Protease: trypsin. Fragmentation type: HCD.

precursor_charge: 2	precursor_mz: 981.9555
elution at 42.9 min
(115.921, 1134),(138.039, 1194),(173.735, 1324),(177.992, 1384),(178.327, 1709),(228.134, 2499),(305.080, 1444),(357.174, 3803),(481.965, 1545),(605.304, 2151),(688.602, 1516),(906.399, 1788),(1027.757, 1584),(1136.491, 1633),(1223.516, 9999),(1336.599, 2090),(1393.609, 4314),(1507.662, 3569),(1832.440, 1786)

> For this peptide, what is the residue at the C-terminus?
K = lysine.

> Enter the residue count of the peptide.
Length: 19 residues.

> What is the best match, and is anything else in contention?
LNEVNGISTEEGDAGMQAK
Match probability: 99%

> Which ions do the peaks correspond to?
228.13 -> b2, 357.17 -> b3, 605.30 -> y6, 906.40 -> y9, 1136.49 -> y11, 1223.52 -> y12, 1336.60 -> y13, 1393.61 -> y14, 1507.66 -> y15